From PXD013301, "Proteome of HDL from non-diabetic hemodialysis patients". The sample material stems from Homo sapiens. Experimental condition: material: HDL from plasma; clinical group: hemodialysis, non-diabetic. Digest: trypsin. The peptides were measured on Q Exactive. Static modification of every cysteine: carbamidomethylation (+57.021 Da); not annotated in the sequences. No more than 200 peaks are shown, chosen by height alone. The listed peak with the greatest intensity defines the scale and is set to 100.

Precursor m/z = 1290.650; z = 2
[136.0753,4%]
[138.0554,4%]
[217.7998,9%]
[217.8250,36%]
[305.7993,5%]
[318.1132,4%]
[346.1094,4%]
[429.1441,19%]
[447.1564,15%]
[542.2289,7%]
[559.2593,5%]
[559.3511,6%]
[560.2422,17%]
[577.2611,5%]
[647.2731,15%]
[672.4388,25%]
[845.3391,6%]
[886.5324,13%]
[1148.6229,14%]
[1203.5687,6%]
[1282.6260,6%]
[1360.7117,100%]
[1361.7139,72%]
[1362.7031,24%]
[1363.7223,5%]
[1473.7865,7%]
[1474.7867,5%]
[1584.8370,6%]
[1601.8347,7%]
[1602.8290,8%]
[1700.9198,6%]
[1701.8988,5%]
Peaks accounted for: y5 at 559.3511, y6 +L at 672.4388, y8 +VD at 886.5324, y10 +FD at 1148.6229, y12 +PD at 1360.7117, y13 +I at 1473.7865, y14 +Q at 1601.8347, y15 +V at 1700.9198, b5 at 577.2611, y14-NH3 at 1584.8370, b3-NH3 at 346.1094, b4-NH3 at 447.1564, b5-H2O at 559.2593, b5-NH3 at 560.2422, b6-NH3 at 647.2731, b11-NH3 at 1203.5687, y12 isotope at 1361.7139, y13 isotope at 1474.7867, y14 isotope at 1602.8290
Best hit: QSM[Oxidation]TLSSEVQIPDFDVDLGTILR - 0.90
Mods: oxidation on M3
Elemental formula: C111H182N28O40S
Calculated monoisotopic mass: 2579.2789 Da
Intensity explained: 71%
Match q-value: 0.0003